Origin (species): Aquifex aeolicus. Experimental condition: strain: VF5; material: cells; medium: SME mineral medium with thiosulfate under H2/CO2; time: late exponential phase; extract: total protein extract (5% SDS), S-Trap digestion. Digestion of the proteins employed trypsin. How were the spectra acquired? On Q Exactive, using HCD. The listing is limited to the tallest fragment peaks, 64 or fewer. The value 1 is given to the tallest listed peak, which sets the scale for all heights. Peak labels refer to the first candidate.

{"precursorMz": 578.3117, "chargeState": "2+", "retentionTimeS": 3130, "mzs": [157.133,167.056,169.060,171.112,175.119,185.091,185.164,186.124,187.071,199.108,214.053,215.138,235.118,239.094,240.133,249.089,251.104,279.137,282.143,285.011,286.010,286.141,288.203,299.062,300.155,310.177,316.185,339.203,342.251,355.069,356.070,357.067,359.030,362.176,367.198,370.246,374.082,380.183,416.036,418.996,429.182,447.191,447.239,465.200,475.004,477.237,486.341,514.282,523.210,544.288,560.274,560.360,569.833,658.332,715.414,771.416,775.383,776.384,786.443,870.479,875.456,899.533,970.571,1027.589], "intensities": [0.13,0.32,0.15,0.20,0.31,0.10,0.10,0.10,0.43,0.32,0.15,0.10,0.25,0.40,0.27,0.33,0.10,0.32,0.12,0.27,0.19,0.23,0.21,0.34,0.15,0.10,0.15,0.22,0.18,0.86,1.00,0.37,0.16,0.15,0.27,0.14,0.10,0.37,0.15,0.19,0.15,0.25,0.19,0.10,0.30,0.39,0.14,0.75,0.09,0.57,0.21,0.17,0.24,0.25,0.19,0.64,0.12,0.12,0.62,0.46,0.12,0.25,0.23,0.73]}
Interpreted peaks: 310.177: y2 +YK, 447.239: y3 +H, 544.288: y4 +P, 658.332: y5 +N, 771.416: y6 +L, 870.479: y7 +V, 187.071: b2 +EG, 286.141: b3 +V, 169.060: b2-H2O, 367.198: b4-H2O
Best hit: EGVVLNPHYK (99%)
Precursor error: +0.4 ppm
Intensity explained: 19%
Backbone bonds with an ion: 7 of 9
From protein: Hydrogenase regulation HoxX (hoxX, O67224)
Location: 408-417
Taxon: Aquifex aeolicus
Further peaks fit a co-eluting peptide: KGAIANDVVIR, 2+, precursor 578.35. Ions: 175.119: y1, 186.124: b2, 288.203: y2, 370.246: b4, 486.341: y4, 715.414: y6, 786.443: y7, 899.533: y8, 970.571: y9, 1027.589: y10